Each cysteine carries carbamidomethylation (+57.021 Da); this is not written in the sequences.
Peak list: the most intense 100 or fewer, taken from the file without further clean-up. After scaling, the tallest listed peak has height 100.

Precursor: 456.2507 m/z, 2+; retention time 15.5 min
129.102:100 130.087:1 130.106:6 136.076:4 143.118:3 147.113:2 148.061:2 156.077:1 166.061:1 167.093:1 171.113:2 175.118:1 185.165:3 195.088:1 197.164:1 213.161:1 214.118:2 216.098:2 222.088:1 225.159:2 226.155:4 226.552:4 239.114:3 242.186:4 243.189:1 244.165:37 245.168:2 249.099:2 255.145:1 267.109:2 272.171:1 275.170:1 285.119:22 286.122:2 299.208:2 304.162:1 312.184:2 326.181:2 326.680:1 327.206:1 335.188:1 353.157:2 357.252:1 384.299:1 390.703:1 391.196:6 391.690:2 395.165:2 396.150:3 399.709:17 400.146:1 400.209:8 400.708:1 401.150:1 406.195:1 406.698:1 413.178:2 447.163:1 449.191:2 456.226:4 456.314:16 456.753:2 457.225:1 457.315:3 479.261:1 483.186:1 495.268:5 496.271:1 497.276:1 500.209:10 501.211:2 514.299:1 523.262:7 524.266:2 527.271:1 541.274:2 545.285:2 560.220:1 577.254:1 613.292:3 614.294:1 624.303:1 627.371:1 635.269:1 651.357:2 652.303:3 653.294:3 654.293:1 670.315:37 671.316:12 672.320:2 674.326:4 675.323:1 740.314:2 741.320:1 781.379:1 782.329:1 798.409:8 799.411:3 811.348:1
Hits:
#1 IKGISQHE | 99%
Monoisotopic mass: 910.4872 Da
Mass error: -0.4 ppm
Share of listed intensity explained: 38%
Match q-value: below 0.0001
Protein match: Membrane protein insertase YidC (yidC, H9UCU1)
Protein positions: 432-439
Termini: one end was not made by the enzyme
Residues whose order the peaks leave open: none
Peak labels: 148.061: y1; 285.119: y2; 413.178: y3; 500.209: y4; 613.292: y5; 670.315: y6; 798.409: y7; 399.709: y7^2+; 242.186: b2; 299.208: b3; 267.109: y2-H2O; 395.165: y3-H2O; 396.150: y3-NH3; 483.186: y4-NH3; 652.303: y6-H2O; 653.294: y6-NH3; 781.379: y7-NH3; 390.703: y7-H2O^2+; 391.196: y7-NH3^2+; 225.159: b2-NH3; 353.157: int(SQH); 243.189: b2 M+1; 286.122: y2 M+1; 400.209: y7^2+ M+1; 400.708: y7^2+ M+2; 501.211: y4 M+1; 614.294: y5 M+1; 654.293: y6-NH3 M+1; 671.316: y6 M+1; 672.320: y6 M+2; 799.411: y7 M+1

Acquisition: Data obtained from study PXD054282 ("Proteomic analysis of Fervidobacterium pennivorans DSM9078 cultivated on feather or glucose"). The sample under study is from Fervidobacterium pennivorans DSM 9078. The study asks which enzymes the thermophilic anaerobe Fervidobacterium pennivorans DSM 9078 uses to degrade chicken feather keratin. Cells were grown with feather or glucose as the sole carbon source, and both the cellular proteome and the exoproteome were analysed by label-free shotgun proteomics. Recorded for this sample: strain: DSM 9078; genome: CP003260. The digestion used trypsin. The experiment used Orbitrap Exploris 480 as its mass spectrometer.